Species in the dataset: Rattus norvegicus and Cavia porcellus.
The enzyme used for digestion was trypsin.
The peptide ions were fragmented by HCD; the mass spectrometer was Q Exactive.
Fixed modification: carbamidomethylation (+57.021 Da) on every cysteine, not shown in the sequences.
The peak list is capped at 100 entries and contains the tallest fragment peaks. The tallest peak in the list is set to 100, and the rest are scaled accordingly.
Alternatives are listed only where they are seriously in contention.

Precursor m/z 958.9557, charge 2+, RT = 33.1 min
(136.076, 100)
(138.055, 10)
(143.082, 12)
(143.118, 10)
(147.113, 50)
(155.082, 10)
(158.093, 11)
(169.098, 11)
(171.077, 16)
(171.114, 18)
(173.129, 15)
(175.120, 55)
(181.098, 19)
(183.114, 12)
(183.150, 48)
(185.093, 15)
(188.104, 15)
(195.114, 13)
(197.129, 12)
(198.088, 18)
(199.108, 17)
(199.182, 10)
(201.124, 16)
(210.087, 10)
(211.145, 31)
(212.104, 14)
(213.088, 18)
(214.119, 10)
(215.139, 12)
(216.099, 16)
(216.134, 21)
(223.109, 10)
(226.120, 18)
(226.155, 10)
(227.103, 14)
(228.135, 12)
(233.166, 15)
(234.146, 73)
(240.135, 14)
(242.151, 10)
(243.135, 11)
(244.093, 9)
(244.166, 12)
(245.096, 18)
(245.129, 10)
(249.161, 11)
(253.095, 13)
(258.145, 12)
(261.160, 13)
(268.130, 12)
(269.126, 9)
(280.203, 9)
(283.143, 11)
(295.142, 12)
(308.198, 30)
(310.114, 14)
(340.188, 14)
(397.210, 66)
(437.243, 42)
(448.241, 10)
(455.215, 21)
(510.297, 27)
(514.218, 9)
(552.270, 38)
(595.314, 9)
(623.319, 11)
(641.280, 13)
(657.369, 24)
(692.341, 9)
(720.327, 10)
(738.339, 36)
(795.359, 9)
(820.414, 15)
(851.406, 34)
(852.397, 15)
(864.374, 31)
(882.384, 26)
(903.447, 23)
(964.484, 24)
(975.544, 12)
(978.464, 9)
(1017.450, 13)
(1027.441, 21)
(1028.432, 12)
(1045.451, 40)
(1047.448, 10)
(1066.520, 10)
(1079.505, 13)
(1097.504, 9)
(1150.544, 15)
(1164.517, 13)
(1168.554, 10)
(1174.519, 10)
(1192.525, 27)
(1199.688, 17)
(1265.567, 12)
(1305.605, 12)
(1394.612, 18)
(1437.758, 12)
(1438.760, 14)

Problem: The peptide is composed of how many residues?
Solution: 17 amino acid residues.

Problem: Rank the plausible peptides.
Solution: NTPPIEDADGSYFLYSK - very high, 99%

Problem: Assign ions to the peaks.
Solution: {"y_1": 147.113, "y_2": 234.146, "y_3": 397.210, "y_4": 510.297, "y_5": 657.369, "y_6": 820.414, "y_8": 964.484, "y_9": 1079.505, "y_10": 1150.544, "y_11": 1265.567, "y_12": 1394.612, "y_15^2": 851.406, "b_2": 216.099, "y_2-H2O": 216.134, "b_2-H2O": 198.088, "b_3-H2O": 295.142, "a_2": 188.104, "int. ADG": 244.093, "int. PPI": 308.198, "int. PIE": 340.188, "int. PPIE": 437.243, "int. PIED": 455.215, "int. PPIED": 552.270, "int. PIEDAD": 641.280, "imm Y": 136.076}

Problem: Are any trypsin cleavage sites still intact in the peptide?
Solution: No.

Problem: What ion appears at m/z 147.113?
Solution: The signal at m/z 147.113 corresponds to y_1, namely the last residue (K), charge 1+.

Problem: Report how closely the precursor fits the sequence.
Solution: Referenced to the computed m/z of 958.9493, the error is +6.7 ppm.

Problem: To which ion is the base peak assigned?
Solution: The peak at m/z 136.076 comes from imm Y, that is, the immonium ion of tyrosine.